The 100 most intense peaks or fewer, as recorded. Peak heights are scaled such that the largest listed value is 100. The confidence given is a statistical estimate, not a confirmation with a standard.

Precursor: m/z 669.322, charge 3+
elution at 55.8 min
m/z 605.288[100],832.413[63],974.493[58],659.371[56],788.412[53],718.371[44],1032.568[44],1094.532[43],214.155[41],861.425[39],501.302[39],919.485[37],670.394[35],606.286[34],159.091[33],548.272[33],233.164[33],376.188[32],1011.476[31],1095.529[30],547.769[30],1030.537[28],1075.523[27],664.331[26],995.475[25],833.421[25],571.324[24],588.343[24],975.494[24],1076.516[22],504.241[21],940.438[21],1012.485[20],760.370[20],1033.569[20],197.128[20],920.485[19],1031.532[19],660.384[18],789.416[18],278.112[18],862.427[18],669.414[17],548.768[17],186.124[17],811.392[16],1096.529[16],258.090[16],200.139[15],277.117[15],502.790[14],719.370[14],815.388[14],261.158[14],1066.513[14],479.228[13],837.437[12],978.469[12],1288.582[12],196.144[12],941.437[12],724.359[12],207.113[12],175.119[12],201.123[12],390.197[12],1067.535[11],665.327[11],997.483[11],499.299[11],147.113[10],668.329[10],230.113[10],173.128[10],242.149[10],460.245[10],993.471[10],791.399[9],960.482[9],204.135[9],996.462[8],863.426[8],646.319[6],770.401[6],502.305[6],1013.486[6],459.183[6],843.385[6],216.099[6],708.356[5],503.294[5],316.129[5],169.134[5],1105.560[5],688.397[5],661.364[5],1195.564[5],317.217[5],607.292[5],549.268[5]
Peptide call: GKYSEVFEAYNITNNEK 0.99
PTMs: none
Formula: C89H132N22O31
Calculated monoisotopic mass: 2004.9429 Da
Share of listed intensity explained: 31%
Backbone bonds with an ion: 11 of 16
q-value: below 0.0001
Interpreted peaks: 605.288 [y5]; 832.413 [y7]; 718.371 [y6]; 606.286 [y5 13C]; 376.188 [int. EVF]; 1011.476 [b9]; 664.331 [b6]; 995.475 [y8]; 833.421 [y7 13C]; 504.241 [y4]; 940.438 [b8]; 1012.485 [b9 13C]; 186.124 [b2]; 811.392 [b7]; 719.370 [y6 13C]; 815.388 [y7-NH3]; 1066.513 [y9]; 1288.582 [b11]; 941.437 [b8 13C]; 390.197 [y3]; 147.113 [y1]; 993.471 [b9-H2O]; 646.319 [b6-H2O]; 1013.486 [b9 13C2]; 459.183 [int. TNNE]; 1195.564 [y10]; 607.292 [y5 13C2]
Likely co-fragmented peptide: LKDKTGEFIWEASPSLGK (3+, m/z 669.36): 204.135 [y2]; 317.217 [y3]; 501.302 [y5]; 659.371 [y7]; 788.412 [y8]; 919.485 [b8]; 974.493 [y9]; 1032.568 [b9]

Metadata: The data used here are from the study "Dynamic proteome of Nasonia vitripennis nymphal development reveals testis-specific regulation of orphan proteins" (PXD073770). The analysed material came from Nasonia vitripennis. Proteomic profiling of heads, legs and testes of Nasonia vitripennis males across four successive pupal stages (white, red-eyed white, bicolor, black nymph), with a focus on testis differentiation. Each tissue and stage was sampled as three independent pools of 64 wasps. enzyme=trypsin. Source instrument: Q Exactive HF.